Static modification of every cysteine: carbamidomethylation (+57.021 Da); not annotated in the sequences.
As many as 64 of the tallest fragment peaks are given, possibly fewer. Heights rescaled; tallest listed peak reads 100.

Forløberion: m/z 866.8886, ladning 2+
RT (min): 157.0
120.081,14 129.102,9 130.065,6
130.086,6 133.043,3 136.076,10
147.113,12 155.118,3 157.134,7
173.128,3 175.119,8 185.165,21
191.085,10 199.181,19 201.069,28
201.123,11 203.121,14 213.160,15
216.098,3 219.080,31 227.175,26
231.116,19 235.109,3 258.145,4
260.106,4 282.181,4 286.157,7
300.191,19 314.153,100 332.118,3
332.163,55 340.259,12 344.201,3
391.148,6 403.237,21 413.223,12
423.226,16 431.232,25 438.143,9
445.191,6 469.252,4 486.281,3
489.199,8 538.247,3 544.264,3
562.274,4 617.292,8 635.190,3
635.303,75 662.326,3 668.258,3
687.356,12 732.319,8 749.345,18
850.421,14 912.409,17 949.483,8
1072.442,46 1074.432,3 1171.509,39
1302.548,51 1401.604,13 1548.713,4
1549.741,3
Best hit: MSLVMVCYNPDFEK, probability 0.99
Mods: only the fixed ones
Elemental formula: C76H117N17O23S3
Theoretical neutral mass: 1731.7670 Da
Matched intensity: 81%
Cleavages seen: 11 of 13
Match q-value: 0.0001
Source protein: Glutathione S-transferase (LOC115490595, A0A674HNZ9)
Residues: 220-233
Organism: Taeniopygia guttata
Neutral mass: 1731.763 Da
Residues whose order the peaks leave open: M1-S2, F12-E13
Fragment matches:
120.081,14(imm F) 129.102,9(y_1-18) 130.065,6(n/a)
130.086,6(y_1-17) 133.043,3(imm C(cam)) 136.076,10(imm Y)
147.113,12(y_1) 155.118,3(n/a) 157.134,7(n/a)
173.128,3(int SL-28) 175.119,8(n/a) 185.165,21(int LV-28)
191.085,10(a_2) 199.181,19(n/a) 201.069,28(b_2-18)
201.123,11(int SL) 203.121,14(int VM-28) 213.160,15(int LV)
216.098,3(n/a) 219.080,31(b_2) 227.175,26(n/a)
231.116,19(int VM) 235.109,3(n/a) 258.145,4(y_2-18)
260.106,4(int VC) 282.181,4(int SLV-18) 286.157,7(n/a)
300.191,19(int SLV) 314.153,100(b_3-18) 332.118,3(n/a)
332.163,55(b_3) 340.259,12(n/a) 344.201,3(int LVM)
391.148,6(int MVC) 403.237,21(a_4) 413.223,12(b_4-18)
423.226,16(y_3) 431.232,25(b_4) 438.143,9(int CYN)
445.191,6(n/a) 469.252,4(n/a) 486.281,3(n/a)
489.199,8(int PDFE) 538.247,3(y_4) 544.264,3(b_5-18)
562.274,4(b_5) 617.292,8(y_5-18) 635.190,3(n/a)
635.303,75(y_5) 662.326,3(n/a) 668.258,3(n/a)
687.356,12(n/a) 732.319,8(y_6-17) 749.345,18(y_6)
850.421,14(n/a) 912.409,17(y_7) 949.483,8(n/a)
1072.442,46(y_8) 1074.432,3(n/a) 1171.509,39(y_9)
1302.548,51(y_10) 1401.604,13(n/a) 1548.713,4(n/a)
1549.741,3(n/a)

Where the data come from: The specimen is from Taeniopygia guttata. Sample details: run type: fraction series; extract: RIPA buffer protein extract, SDS-PAGE in-gel tryptic digest. The sample was digested using trypsin. Precursors were fragmented using HCD; instrument: Q Exactive.